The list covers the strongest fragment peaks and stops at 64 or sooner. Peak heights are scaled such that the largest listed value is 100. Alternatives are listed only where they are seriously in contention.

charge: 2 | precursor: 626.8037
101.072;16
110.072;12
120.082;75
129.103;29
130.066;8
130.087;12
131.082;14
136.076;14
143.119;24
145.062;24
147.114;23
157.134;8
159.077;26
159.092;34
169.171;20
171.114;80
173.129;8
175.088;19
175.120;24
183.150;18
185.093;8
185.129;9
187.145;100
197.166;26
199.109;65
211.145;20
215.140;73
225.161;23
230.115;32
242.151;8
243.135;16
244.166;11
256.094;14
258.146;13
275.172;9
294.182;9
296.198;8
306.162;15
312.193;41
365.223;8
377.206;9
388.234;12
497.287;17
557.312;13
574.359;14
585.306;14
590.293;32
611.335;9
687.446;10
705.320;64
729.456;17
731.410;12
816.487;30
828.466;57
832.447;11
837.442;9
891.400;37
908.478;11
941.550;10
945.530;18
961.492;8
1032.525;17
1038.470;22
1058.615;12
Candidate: TLFWN(+0.98)SDVNR
Conf.: very strong
Other possibilities: none
PTMs: deamidation on N5
Chemical formula: C56H81N15O18
Error: +3.5 ppm
Matched intensity: 32%
Cleavages seen: 6 of 9
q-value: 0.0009
Residues whose order the peaks leave open: T1-L2, S6-D7, V8-N9
Matched peaks:
120.082	F immonium
159.092	W immonium
175.120	y1
187.145	a2
215.140	b2
388.234	y3
590.293	y5
705.320	y6
891.400	y7
1038.470	y8

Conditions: Sample organism: Candida albicans. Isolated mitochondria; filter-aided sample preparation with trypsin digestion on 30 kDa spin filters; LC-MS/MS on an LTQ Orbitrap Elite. Experimental condition: material: isolated mitochondria; extract: FASP trypsin digest. Proteins were subjected to digestion with trypsin. Acquisition details: instrument LTQ Orbitrap Elite, fragmentation HCD.